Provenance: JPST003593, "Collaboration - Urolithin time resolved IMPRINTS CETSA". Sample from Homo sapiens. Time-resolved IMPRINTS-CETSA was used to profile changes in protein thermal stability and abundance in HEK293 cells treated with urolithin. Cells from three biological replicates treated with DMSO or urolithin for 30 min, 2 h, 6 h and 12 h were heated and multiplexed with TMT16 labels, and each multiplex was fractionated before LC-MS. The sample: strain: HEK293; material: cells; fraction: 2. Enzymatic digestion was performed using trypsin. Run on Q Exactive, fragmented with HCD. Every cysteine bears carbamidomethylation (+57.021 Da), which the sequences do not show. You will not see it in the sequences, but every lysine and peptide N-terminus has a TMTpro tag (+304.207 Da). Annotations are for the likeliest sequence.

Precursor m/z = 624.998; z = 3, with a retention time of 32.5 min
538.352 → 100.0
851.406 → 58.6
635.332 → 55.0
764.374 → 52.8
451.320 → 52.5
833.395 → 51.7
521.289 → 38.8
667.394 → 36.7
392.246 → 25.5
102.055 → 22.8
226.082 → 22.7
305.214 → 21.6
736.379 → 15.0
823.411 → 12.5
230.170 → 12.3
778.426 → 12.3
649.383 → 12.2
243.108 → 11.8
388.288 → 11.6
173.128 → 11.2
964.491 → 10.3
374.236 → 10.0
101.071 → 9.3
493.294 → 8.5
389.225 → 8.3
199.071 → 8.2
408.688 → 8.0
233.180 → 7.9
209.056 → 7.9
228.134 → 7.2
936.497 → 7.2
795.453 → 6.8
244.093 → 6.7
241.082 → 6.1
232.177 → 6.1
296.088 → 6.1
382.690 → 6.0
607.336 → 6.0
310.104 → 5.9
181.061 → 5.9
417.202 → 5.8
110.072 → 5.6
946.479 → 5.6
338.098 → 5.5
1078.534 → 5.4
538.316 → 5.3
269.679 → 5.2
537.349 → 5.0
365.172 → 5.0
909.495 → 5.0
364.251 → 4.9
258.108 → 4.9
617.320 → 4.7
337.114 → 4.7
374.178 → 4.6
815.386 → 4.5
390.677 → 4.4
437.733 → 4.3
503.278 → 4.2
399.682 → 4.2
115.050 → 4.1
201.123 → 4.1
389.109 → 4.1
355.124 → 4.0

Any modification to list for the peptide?
No.

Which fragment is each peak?
451.320 = y1 +K, 538.352 = y2 +S, 269.679 = y2^2, 667.394 = y3 +E, 795.453 = y4 +Q, 909.495 = y5 +N, 392.246 = b1 +S, 521.289 = b2 +E, 635.332 = b3 +N, 764.374 = b4 +E, 851.406 = b5 +S, 964.491 = b6 +L, 1078.534 = b7 +N, 649.383 = y3-H2O, 778.426 = y4-NH3, 389.225 = y4-H2O^2, 503.278 = b2-H2O, 617.320 = b3-H2O, 833.395 = b5-H2O, 946.479 = b6-H2O, 364.251 = a1, 493.294 = a2, 607.336 = a3, 736.379 = a4, 823.411 = a5, 936.497 = a6, 173.128 = internal SL-CO, 201.123 = internal SL, 226.082 = internal EN-H2O, 228.134 = internal LN, 243.108 = internal NQ, 244.093 = internal EN, 258.108 = internal QE, 101.071 = immonium Q, 102.055 = immonium E, 305.214 = intact tag

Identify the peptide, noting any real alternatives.
SENESLNQESK, probability 99%

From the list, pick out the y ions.
y1, y2, y3, y4 and y5.

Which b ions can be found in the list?
b1, b2, b3, b4, b5, b6 and b7.

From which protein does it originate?
Actin-histidine N-methyltransferase (SETD3, Q86TU7), residues 565 to 575.

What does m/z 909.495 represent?
m/z 909.495 corresponds to y5, i.e. the last 5 residues (NQESK), charge 1+.